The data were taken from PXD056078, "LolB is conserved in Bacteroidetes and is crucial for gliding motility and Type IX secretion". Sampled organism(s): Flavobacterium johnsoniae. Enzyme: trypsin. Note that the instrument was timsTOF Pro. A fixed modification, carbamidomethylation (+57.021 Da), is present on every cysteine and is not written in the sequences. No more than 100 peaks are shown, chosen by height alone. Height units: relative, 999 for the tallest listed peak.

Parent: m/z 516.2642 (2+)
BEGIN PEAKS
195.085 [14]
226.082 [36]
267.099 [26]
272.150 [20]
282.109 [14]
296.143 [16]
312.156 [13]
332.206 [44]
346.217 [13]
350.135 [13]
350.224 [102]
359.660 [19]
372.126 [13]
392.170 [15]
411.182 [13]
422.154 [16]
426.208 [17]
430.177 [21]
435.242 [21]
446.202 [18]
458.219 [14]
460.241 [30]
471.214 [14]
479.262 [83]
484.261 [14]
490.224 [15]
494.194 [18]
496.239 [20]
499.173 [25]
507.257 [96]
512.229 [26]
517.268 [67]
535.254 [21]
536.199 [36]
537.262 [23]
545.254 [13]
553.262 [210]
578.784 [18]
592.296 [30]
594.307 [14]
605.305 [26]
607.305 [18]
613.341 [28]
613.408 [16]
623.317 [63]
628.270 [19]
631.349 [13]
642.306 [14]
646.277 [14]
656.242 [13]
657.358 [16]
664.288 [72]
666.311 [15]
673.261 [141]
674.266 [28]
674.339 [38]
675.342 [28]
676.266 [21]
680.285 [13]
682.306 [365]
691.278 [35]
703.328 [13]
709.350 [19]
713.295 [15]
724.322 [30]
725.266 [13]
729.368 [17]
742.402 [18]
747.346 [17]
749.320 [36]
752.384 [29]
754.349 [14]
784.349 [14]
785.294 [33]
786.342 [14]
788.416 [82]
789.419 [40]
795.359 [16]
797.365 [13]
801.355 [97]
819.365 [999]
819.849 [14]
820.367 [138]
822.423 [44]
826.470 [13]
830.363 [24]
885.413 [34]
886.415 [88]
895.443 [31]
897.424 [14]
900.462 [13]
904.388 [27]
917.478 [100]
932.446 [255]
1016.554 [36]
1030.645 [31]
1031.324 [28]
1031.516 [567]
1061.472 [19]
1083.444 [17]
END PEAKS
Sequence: VIHEGSFDK
Confidence: almost certain, 99%
Competing matches: none
Molecular formula: C46H70N12O15 | Theoretical neutral mass: 1030.5084 Da | Error: +5.3 ppm | Explained intensity: 61% | Peptide ends: one end was not made by the enzyme
Peak labels: 332.206 = b3-H2O, 350.135 = int SFD, 350.224 = b3, 458.219 = y8-NH3^2, 479.262 = b4, 496.239 = y4, 507.257 = prec-H2O^2, 535.254 = y5-H2O, 553.262 = y5, 605.305 = b6-H2O, 623.317 = b6, 664.288 = y6-H2O, 682.306 = y6, 801.355 = y7-H2O, 819.365 = y7, 820.367 = y7 M+1, 885.413 = b8, 932.446 = y8, 1031.516 = prec